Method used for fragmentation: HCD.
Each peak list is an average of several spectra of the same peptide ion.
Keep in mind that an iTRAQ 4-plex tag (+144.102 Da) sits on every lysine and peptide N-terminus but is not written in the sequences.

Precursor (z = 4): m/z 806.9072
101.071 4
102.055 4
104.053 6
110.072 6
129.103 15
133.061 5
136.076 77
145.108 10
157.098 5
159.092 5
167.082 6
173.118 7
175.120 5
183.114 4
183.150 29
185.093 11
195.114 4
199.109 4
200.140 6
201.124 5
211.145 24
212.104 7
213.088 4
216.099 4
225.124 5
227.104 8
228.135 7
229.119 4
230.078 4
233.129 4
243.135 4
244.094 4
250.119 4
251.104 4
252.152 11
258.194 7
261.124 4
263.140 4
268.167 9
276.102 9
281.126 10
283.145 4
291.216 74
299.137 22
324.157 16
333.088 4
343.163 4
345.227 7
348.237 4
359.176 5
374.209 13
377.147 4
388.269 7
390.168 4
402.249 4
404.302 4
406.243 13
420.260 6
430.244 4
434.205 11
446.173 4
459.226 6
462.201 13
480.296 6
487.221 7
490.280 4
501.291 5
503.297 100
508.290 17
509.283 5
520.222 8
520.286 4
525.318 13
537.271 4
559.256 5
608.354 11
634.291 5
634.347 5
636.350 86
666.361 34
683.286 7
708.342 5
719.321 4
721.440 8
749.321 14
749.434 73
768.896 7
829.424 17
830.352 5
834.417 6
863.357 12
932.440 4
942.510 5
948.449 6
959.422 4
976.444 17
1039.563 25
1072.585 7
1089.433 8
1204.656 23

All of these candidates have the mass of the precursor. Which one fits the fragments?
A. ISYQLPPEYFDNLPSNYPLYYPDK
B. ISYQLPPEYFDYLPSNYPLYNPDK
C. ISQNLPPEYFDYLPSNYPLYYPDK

A, namely ISYQLPPEYFDNLPSNYPLYYPDK. b and y ions with a match: 15 for A, 11 for B and 11 for C.

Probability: 99%
Peak labels: 503.297 (y3+), 636.350 (b4+), 136.076 (imm Y), 291.216 (y1+), 749.434 (b5+), 666.361 (y4+), 183.150 (int(LP-CO)), 1039.563 (y7+), 211.145 (int(LP)), 299.137 (int(PSN)), 829.424 (y5+), 508.290 (b3+), 324.157 (int(PPE)), 749.321 (int(PPEYFD)), 406.243 (y2+), 374.209 (int(YPL)), 462.201 (int(PSNY)), 608.354 (a4+), 252.152 (y3++), 185.093 (int(PS)), 281.126 (int(PSN-H2O)), 145.108 (cleaved tag), 227.104 (int(PE)), 721.440 (a5+), 228.135 (int(NL)), 1072.585 (b8+), 487.221 (int(PPEY)), 345.227 (b2+), 258.194 (b1+), 480.296 (a3+), 167.082 (int(PS-H2O)), 200.140 (int(NL-CO)), 942.510 (y6+), 157.098 (int(PS-CO)), 634.291 (int(PPEYF)), 559.256 (int(PSNYP)), 251.104 (int(SY)), 343.163 (int(DNL)), 390.168 (int(PEY)), 195.114 (y2-NH3++), 377.147 (int(FDN)), 490.280 (b3-H2O+), 101.071 (imm Q), 199.109 (int(PE-CO)), 230.078 (int(DN)), 537.271 (int(YPLY)), 102.055 (imm E), 213.088 (int(PD)), 261.124 (int(YP)), 520.286 (y7++), 233.129 (int(YP-CO))